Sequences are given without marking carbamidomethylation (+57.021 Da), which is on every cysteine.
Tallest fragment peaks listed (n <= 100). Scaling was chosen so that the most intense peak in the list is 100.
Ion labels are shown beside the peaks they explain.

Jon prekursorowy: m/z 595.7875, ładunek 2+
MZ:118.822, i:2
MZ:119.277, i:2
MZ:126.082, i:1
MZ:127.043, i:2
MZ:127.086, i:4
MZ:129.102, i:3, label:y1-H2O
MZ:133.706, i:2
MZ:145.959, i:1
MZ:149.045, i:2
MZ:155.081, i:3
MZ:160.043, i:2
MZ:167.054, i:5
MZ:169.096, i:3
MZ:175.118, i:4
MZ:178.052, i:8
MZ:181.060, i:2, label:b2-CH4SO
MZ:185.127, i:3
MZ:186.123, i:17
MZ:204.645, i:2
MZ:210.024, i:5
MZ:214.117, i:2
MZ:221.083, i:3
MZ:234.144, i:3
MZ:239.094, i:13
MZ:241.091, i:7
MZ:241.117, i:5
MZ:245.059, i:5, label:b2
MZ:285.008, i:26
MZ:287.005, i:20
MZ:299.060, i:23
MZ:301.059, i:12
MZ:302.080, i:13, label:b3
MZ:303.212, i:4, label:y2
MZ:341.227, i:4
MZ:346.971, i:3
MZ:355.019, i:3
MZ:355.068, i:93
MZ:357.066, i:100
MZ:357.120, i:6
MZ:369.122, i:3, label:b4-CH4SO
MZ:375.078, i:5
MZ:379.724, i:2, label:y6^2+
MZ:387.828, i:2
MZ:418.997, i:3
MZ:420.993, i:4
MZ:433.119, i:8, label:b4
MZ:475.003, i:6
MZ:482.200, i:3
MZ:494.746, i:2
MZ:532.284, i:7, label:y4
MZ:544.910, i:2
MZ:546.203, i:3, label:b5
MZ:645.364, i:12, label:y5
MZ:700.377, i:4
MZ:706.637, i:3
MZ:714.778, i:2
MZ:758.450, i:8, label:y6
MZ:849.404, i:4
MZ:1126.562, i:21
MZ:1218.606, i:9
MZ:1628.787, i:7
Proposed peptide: M[+15.9949]N[-17.0265]GMLLNDRK - 40%

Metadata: The biological source of the sample is Homo sapiens. Sample details: strain: HTR-8/SVneo; material: cell lysate; treatment: anti-HA immunoprecipitation; extract: anti-HA immunoprecipitate, in-gel tryptic digest. The peptides come from proteins digested with trypsin. Instrument used: Orbitrap Eclipse. Processing: isotope clusters collapsed and converted to charge 1; other peaks left as measured.